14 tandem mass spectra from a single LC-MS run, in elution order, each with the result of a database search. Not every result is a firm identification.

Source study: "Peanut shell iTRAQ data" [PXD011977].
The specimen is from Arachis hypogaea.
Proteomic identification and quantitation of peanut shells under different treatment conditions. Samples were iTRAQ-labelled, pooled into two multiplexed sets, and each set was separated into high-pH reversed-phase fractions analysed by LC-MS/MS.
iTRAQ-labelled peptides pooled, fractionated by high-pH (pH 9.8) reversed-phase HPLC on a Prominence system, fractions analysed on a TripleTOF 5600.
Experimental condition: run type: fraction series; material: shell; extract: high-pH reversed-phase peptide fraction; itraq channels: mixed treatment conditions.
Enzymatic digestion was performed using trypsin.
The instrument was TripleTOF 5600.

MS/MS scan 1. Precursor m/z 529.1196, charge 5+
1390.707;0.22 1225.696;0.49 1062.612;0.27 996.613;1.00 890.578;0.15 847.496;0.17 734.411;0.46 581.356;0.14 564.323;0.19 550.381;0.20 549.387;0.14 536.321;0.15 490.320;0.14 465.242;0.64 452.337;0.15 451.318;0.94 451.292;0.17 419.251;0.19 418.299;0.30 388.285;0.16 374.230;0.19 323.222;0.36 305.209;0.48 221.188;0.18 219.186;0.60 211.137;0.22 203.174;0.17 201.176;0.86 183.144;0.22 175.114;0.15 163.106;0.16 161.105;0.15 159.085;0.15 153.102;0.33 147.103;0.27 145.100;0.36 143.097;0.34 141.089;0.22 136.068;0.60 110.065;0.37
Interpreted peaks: 451.318 (y1) | 465.242 (b1) | 536.321 (a2) | 564.323 (b2) | 890.578 (y5) | 996.613 (b3) | 1062.612 (y7) | 1225.696 (y8)
Potential peptides:
1. (itraq8)-C(cam)VK(itraq8)PPIIYGDVSRPK(itraq8) (prob. 0.99)

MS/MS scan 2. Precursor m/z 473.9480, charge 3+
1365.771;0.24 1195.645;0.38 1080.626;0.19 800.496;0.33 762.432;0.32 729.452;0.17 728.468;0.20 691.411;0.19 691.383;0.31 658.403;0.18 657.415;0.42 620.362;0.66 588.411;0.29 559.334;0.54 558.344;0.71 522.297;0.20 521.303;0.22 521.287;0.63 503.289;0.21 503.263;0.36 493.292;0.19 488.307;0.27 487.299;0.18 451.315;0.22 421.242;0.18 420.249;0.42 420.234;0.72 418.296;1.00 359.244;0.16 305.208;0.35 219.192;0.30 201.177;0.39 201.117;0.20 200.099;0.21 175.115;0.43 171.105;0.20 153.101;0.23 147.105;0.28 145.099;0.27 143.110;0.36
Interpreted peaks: 359.244 (y3) | 420.234 (b1) | 487.299 (y4) | 493.292 (a2) | 521.287 (b2) | 558.344 (y5) | 620.362 (b3) | 657.415 (y6) | 691.383 (b4) | 762.432 (b5)
Potential peptides:
1. (itraq8)-DTVAAVAQALR as its M+1 isotope (prob. 0.90)

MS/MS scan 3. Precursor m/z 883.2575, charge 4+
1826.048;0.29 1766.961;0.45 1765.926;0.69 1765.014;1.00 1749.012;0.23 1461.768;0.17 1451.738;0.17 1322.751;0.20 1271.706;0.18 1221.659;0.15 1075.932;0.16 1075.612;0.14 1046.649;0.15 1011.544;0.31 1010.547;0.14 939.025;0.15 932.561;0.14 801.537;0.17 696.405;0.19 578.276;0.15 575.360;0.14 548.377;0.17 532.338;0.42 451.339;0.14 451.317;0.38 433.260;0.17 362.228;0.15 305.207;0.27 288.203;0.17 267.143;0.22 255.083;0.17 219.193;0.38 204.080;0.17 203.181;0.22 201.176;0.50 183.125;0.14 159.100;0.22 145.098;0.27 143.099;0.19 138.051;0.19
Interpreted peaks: 362.228 (b1) | 451.317 (y1) | 532.338 (b3) | 548.377 (y2) | 801.537 (y4) | 932.561 (y5) | 1451.738 (y9)
Potential peptides:
1. (itraq8)-GAVYWEPNK(itraq8)PLTIEEFNMPRPK(itraq8) as its M+1 isotope (prob. 0.60)
2. (itraq8)-GAVYWEPN(deam)K(itraq8)PLTIEEFNMPRPK(itraq8) (prob. 0.15)
3. (itraq8)-GAVYWEPNK(itraq8)PLTIEEFN(deam)MPRPK(itraq8) (prob. 0.05)

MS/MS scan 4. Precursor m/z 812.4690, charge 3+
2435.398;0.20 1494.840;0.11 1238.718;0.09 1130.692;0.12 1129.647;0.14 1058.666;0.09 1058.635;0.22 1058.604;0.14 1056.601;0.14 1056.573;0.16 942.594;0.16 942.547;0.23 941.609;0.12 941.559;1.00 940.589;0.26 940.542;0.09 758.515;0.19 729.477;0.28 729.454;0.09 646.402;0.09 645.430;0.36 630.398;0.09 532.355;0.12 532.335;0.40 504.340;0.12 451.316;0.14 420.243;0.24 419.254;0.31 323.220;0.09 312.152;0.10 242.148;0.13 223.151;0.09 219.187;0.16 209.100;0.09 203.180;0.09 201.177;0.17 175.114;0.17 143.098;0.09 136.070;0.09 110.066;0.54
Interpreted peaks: 419.254 (b1) | 504.340 (a2) | 532.335 (b2) | 630.398 (y5) | 645.430 (b3) | 729.454 (y6) | 758.515 (b4) | 941.559 (y8) | 1056.573 (y9) | 1058.604 (b7) | 1129.647 (b8) | 1494.840 (b11)
Potential peptides:
1. (itraq8)-NLILQGDAHIDPN(deam)VLQLTR (prob. 0.95)

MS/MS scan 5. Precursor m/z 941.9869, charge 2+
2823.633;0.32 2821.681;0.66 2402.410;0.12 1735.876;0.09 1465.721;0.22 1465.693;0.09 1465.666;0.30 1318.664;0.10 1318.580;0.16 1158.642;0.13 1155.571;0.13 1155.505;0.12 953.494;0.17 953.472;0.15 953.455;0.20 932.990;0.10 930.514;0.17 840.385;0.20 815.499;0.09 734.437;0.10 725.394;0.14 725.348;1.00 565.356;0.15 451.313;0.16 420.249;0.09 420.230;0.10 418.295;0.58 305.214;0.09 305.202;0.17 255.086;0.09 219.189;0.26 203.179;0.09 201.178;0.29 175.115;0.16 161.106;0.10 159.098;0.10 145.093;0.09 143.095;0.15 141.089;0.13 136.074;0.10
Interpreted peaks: 136.074 (Y immonium) | 305.214 (intact tag) | 418.295 (b1) | 565.356 (b2) | 725.348 (y6) | 953.455 (y8) | 1155.505 (y10) | 1318.580 (y11) | 1465.666 (y12)
Potential peptides:
1. (itraq8)-IFYSDLN(deam)GFQMSR (prob. 0.65)

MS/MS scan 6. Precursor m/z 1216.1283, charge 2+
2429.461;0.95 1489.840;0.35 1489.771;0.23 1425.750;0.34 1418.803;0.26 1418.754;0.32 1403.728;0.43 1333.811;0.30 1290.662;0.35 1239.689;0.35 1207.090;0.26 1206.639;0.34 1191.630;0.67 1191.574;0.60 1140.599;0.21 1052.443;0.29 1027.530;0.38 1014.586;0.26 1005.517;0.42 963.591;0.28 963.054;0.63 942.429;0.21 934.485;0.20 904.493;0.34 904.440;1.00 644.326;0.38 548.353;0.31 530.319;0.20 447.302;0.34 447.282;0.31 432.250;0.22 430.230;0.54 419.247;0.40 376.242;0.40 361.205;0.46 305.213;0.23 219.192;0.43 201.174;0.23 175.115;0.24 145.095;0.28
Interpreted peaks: 361.205 (y2) | 644.326 (y5) | 904.440 (y7) | 1140.599 (b9) | 1191.574 (y9) | 1403.728 (y11) | 1425.750 (b11)
Potential peptides:
1. (itraq8)-AATYGGSDIVWTPYGPEWR as its M+1 isotope (prob. 0.90)

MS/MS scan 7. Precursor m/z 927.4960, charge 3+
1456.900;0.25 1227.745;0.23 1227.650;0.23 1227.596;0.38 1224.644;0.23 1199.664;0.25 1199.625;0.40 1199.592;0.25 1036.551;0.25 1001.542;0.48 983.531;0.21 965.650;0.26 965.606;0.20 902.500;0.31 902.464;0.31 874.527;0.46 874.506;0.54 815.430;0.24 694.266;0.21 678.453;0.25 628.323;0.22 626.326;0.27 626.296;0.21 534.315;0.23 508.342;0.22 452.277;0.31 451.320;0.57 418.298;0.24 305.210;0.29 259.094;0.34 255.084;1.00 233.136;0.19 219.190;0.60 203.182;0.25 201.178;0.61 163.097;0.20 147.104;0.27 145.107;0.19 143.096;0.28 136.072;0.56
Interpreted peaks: 451.320 (y1) | 815.430 (b4) | 874.506 (y4) | 902.464 (b5) | 983.531 (b6-H2O) | 1001.542 (b6)
Potential peptides:
1. (itraq8)-FTFN(deam)SVPC(cam)GSYELVPYYK(itraq8) (prob. 0.85)

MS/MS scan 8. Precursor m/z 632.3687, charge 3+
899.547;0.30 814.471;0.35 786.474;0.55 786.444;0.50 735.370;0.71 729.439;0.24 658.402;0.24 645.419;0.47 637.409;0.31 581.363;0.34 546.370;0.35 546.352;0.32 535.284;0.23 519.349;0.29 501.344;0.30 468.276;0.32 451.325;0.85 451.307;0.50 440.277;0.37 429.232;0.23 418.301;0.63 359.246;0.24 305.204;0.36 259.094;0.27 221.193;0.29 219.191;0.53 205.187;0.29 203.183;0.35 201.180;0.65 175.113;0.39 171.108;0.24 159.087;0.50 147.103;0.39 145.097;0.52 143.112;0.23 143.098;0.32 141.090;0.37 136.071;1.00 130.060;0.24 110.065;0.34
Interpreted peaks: 359.246 (y3) | 418.301 (b1) | 501.344 (b2-H2O) | 519.349 (b2) | 658.402 (y6) | 729.439 (y7) | 786.444 (y8) | 814.471 (b5-H2O) | 899.547 (y9)
Potential peptides:
1. (itraq8)-LTPDTYIGAAVELAR as its M+1 isotope (prob. 0.90)

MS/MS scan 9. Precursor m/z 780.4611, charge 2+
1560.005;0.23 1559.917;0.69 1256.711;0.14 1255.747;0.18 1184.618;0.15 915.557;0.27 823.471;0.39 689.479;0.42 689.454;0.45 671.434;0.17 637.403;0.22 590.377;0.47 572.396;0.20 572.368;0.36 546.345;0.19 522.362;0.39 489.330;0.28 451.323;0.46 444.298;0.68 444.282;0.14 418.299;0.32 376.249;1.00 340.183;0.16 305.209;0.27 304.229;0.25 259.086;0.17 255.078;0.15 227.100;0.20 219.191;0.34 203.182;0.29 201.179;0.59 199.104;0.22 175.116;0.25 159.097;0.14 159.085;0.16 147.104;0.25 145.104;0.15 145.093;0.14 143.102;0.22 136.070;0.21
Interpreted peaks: 175.116 (y1) | 418.299 (b1) | 444.298 (y4) | 546.345 (b2)
Potential peptides:
1. (itraq8)-IQDILNN(deam)IVGR (prob. 0.20)
2. (itraq8)-IQQQLLELDR (prob. 0.15)

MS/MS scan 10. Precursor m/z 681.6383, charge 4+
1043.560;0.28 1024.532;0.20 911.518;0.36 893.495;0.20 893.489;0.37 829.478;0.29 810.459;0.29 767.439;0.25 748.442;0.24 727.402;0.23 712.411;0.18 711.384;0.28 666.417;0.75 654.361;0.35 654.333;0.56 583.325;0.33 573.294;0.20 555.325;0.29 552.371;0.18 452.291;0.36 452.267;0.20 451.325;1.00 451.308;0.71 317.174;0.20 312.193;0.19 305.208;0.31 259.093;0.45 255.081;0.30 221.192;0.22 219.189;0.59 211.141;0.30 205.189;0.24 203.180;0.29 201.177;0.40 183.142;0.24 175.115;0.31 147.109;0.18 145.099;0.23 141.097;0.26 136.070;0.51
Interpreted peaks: 312.193 (internal PLT) | 451.325 (y1) | 452.291 (b1) | 555.325 (a2) | 583.325 (b2) | 666.417 (y3) | 711.384 (b3) | 727.402 (y10++) | 810.459 (b4) | 829.478 (y4) | 893.489 (b5-H2O) | 911.518 (b5) | 1024.532 (b6-H2O)
Potential peptides:
1. (itraq8)-FMQVTMILPLTGQQYSQK(itraq8) as its M+2 isotope (prob. 0.85)

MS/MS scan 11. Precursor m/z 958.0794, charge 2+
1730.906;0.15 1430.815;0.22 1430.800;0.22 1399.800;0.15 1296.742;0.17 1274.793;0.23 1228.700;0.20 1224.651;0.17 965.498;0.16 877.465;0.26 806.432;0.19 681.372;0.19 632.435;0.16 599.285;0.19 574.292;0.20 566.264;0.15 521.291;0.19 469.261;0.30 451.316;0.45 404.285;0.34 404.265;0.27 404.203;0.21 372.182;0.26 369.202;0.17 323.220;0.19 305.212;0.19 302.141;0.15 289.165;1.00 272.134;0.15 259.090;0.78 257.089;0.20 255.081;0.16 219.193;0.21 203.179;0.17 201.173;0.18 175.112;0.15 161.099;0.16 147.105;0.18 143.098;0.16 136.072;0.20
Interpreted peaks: 272.134 (y2-NH3) | 289.165 (y2) | 305.212 (intact tag) | 404.285 (b1) | 574.292 (y5)
Potential peptides:
1. (itraq8)-VLGIEGIELIGIN(deam)NR (prob. 0.45)

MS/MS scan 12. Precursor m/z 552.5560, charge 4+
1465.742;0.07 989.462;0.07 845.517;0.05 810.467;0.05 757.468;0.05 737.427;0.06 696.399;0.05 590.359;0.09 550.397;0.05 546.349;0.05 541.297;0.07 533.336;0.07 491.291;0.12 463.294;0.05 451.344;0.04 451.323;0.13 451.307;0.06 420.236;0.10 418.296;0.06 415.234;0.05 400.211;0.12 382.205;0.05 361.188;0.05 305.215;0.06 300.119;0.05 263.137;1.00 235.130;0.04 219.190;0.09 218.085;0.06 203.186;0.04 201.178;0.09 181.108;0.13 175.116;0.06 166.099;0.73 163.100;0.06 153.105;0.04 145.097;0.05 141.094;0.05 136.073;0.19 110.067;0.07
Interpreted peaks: none
Potential peptides: unknown

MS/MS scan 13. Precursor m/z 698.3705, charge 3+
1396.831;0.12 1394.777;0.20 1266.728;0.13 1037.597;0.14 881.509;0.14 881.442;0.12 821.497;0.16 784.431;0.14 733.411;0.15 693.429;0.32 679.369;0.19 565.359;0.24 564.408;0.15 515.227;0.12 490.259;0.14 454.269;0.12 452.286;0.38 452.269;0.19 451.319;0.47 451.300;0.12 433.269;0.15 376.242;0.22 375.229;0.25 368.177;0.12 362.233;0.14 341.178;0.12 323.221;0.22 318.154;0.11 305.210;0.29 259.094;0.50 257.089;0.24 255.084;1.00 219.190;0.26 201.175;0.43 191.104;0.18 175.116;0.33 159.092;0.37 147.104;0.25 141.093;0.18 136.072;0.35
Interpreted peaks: 175.116 (y1) | 305.210 (intact tag) | 375.229 (y3) | 452.286 (b1) | 490.259 (y4) | 565.359 (b2) | 693.429 (b3) | 821.497 (b4)
Potential peptides:
1. (itraq8)-FLQQPDEFFFN(deam)SLR (prob. 0.95)

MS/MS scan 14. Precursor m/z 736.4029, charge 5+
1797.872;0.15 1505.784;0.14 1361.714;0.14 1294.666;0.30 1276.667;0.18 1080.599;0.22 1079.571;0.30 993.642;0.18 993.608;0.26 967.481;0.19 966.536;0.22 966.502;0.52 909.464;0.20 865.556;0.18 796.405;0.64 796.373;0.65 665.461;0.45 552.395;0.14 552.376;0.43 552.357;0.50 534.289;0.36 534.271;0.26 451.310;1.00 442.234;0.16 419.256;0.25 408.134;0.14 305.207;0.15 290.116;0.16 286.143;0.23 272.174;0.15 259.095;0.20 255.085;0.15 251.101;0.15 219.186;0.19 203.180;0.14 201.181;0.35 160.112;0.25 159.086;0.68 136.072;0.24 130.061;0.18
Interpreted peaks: 286.143 (internal DLG) | 419.256 (b1) | 451.310 (y1) | 534.289 (b2) | 552.357 (y2) | 665.461 (y3) | 796.373 (b4) | 909.464 (b5) | 966.502 (b6) | 1079.571 (b7) | 1276.667 (b9-H2O) | 1294.666 (b9) | 1797.872 (b13-NH3)
Potential peptides:
1. (itraq8)-NDFDLGLNTLDYEVWLGDVSIGAAELTK(itraq8) as its M+1 isotope (prob. 0.90)